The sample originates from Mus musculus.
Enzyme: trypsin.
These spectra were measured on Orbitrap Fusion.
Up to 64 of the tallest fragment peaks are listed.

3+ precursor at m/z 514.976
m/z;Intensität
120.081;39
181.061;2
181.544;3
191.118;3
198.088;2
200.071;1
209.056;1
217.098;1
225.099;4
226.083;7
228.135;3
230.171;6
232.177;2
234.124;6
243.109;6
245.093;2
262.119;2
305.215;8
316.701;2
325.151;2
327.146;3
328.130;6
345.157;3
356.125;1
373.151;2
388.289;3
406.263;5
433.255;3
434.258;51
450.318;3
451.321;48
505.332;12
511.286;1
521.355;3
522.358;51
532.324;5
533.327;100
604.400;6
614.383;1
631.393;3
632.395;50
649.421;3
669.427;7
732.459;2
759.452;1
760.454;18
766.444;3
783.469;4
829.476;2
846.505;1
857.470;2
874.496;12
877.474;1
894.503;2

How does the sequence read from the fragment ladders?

Precursor (3+) at m/z 514.976: neutral mass 1541.906 Da.

y ions in order from the C-terminus, measured from water plus a proton (19.018):
y1 451.321: +432.303 = K(+304.21)
y2 522.358: +71.037 = A
y3 669.427: +147.069 = F
y4 783.469: +114.042 = N
Last y -> MH+ (whole peptide): 759.44 = a gap that this step does not resolve

In the b series, reading runs from the N-terminus and begins at a proton (1.007):
b1 434.258: +433.251 = E with the terminal +304.21
b2 533.327: +99.069 = V
b3 632.395: +99.068 = V
b4 760.454: +128.059 = Q
b5 874.496: +114.042 = N
From the end of the b ladder to the whole peptide (MH+, less water): 650.41 = a gap that this step does not resolve

So the match is (tmtpro)-EVVQNFAK(tmtpro), and its mass works out to 1541.906 Da.

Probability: 99%
Peak assignments: 451.321: y1 | 522.358: y2 | 669.427: y3 | 783.469: y4 | 434.258: b1 | 533.327: b2 | 632.395: b3 | 760.454: b4 | 874.496: b5 | 766.444: y4-NH3 | 894.503: y5-NH3 | 614.383: b3-H2O | 857.470: b5-NH3 | 406.263: a1 | 505.332: a2 | 604.400: a3 | 732.459: a4 | 846.505: a5 | 228.135: int(VQ) | 234.124: int(NF-CO) | 243.109: int(QN) | 262.119: int(NF) | 120.081: F immonium | 305.215: whole tag